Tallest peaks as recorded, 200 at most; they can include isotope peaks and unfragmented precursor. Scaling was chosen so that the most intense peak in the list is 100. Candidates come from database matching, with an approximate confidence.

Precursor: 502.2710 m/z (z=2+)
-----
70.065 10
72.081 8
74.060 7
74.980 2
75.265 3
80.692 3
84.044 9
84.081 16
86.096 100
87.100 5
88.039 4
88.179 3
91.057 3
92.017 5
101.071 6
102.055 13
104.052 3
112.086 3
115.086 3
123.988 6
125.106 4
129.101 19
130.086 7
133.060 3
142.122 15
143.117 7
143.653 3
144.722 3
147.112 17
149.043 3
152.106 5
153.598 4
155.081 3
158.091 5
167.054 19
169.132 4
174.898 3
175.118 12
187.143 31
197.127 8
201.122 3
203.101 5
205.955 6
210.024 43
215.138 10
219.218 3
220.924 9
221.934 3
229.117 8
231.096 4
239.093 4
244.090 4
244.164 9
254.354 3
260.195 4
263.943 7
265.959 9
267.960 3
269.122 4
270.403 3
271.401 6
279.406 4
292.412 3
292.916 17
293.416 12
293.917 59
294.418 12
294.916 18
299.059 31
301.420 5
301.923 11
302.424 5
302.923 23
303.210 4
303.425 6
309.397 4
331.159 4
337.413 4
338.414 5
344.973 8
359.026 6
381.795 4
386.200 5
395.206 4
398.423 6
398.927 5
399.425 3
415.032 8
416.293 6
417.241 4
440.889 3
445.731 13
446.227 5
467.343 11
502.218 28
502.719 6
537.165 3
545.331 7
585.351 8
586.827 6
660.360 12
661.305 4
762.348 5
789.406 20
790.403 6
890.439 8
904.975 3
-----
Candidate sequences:
* LTEDELRK [secure, 99%]
Elemental formula: C42H74N12O16
Backbone bonds with an ion: 7 of 7
Source protein: Ribosome-recycling factor (frr, A0A0K2GB51)
Location: 150-157
Taxon: Nitrospira moscoviensis
Order not shown by the fragments: none
Annotated peaks:
147.112 y1
303.210 y2
416.293 y3
545.331 y4
660.360 y5
789.406 y6
395.206 y6++
890.439 y7
445.731 y7++
215.138 b2
129.101 y1-H2O
130.086 y1-NH3
386.200 y6-H2O++
197.127 b2-H2O
187.143 a2
74.060 imm T
84.044 imm E-H2O
84.081 imm K-NH3
86.096 imm L/I
88.039 imm D
102.055 imm E
112.086 imm R-NH3
87.100 imm L/I 13C
790.403 y6 13C

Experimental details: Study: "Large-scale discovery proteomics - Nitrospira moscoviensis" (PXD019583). Sample species: Nitrospira moscoviensis. The sample: run type: fraction series; strain: M-1; genome: NZ_CP011801.1; material: cells; medium: NOB mineral salts medium with nitrite; setting: membrane bioreactor, steady state; extract: soluble protein fraction, high pH reversed-phase fractionated; fraction: high pH fraction 1. Digestion of the proteins employed trypsin. Data acquired on Q Exactive.